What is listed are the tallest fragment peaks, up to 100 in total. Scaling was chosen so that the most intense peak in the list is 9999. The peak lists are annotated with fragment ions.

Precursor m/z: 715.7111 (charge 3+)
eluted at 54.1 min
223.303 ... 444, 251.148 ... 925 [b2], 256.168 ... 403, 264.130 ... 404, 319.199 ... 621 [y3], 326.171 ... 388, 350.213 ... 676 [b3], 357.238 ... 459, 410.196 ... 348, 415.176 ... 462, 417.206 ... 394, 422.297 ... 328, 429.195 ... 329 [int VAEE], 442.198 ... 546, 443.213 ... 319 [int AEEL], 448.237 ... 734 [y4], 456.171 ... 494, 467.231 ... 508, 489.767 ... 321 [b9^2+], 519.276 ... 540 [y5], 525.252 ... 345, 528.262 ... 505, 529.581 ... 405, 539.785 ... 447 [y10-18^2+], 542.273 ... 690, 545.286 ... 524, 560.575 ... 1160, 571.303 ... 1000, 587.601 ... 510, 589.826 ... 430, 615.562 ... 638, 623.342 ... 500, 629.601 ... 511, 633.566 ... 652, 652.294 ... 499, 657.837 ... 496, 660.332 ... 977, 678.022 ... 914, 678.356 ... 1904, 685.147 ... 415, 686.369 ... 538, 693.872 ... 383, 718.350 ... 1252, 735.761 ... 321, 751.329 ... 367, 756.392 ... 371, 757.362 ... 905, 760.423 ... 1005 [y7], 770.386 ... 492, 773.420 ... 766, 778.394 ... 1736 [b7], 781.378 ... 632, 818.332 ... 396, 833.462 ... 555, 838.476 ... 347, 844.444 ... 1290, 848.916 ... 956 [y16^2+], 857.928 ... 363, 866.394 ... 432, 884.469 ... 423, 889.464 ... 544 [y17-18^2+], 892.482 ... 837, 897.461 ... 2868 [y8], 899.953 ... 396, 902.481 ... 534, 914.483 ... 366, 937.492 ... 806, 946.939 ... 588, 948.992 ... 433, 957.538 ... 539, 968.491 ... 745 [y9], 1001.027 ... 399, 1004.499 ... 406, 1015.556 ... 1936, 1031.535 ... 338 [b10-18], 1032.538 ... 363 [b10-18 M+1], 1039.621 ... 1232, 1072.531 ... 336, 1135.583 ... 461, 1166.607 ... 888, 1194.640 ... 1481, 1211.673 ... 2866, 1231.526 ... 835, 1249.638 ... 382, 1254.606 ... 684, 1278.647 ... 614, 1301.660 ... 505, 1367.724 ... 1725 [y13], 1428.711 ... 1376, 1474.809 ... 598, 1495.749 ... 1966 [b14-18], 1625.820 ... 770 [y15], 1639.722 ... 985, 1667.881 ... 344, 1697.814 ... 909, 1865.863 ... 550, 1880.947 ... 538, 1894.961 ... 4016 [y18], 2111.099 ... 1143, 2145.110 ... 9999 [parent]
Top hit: LHVVAEELSAQAHQIAETAK - 99%
PTMs: none
Formula: C93H153N27O31
Monoisotopic mass: 2144.1226 Da
Mass error: -5.2 ppm
Neutral mass: 2144.111 Da
Order not shown by the fragments: L1-H2, L8-S9, A10-Q11, Q14-I15, T18-K20

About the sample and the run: The digestion used trypsin. These spectra were measured on timsTOF Pro.